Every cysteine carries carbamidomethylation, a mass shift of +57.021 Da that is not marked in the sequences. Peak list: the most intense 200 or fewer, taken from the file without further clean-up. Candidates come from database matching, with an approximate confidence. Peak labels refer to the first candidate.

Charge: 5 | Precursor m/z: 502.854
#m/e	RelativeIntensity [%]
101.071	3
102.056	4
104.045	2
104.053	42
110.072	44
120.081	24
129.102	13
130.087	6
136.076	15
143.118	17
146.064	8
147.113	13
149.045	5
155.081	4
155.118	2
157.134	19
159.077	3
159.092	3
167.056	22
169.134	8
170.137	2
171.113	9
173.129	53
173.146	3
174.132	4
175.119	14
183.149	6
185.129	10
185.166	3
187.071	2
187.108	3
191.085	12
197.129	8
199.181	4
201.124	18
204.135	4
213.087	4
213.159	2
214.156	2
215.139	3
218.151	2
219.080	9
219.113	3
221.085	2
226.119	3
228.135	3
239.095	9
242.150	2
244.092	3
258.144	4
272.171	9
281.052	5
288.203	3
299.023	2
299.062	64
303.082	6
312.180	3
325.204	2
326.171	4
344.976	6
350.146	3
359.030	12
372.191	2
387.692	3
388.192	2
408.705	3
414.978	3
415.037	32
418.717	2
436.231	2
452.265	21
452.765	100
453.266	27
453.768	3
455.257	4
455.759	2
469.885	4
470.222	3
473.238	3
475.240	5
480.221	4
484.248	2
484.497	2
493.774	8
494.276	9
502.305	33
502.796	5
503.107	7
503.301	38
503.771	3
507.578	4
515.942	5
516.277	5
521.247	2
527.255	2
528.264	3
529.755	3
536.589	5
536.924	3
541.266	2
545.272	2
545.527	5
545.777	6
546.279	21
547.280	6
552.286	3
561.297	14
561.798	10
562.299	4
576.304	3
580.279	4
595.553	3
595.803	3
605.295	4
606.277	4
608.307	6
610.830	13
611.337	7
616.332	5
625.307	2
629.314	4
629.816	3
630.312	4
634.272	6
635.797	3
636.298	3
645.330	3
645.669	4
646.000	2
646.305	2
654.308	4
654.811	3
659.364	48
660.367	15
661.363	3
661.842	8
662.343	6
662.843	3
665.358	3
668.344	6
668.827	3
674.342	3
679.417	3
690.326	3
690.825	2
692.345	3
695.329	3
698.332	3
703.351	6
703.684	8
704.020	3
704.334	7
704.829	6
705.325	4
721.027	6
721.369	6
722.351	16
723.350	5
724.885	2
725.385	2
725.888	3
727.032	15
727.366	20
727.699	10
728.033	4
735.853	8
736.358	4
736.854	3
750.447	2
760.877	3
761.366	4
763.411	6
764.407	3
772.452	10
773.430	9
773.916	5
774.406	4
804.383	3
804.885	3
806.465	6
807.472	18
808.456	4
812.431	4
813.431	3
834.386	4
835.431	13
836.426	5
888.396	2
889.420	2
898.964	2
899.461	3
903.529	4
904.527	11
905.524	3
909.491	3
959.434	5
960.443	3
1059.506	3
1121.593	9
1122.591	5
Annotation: 175.12 -> y1, 312.18 -> y2, 475.24 -> y3, 546.28 -> y4, 659.36 -> y5, 772.45 -> y6, 455.26 -> y7^2+, 1121.59 -> y9, 561.30 -> y9^2+, 610.83 -> y10^2+, 668.34 -> y11^2+, 724.89 -> y12^2+, 515.94 -> y13^3+, 898.96 -> y16^2+, 645.33 -> y17^3+, 674.34 -> y18^3+, 703.35 -> y19^3+, 727.03 -> y20^3+, 219.08 -> b2, 695.33 -> b14^2+, 552.29 -> y9-18^2+, 191.09 -> a2, 326.17 -> internal PLD, 350.15 -> internal PDH, 104.05 -> immonium M, 110.07 -> immonium H, 136.08 -> immonium Y, 455.76 -> y7^2+ M+1, 516.28 -> y13^3+ M+1, 547.28 -> y4 M+1, 561.80 -> y9^2+ M+1, 562.30 -> y9^2+ M+2, 611.34 -> y10^2+ M+1, 645.67 -> y17^3+ M+1, 646.00 -> y17^3+ M+2, 660.37 -> y5 M+1, 703.68 -> y19^3+ M+1, 704.02 -> y19^3+ M+2, 725.39 -> y12^2+ M+1, 725.89 -> y12^2+ M+2, 727.37 -> y20^3+ M+1, 727.70 -> y20^3+ M+2, 728.03 -> y20^3+ M+3, 899.46 -> y16^2+ M+1, 1122.59 -> y9 M+1
First choice: MSIASSHGGHPLDVPDHIIAYHR, 99%
Modifications: none; Molecular formula: C110H168N34O32S; Explained intensity: 28%; Species: Homo sapiens; Neutral mass: 2509.234 Da

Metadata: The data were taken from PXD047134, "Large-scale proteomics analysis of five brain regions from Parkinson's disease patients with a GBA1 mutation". Source organism: Homo sapiens. Sample conditions: material: brain tissue; clinical group: idiopathic Parkinson's disease. Digest: trypsin. Instrument: Q Exactive HF, HCD.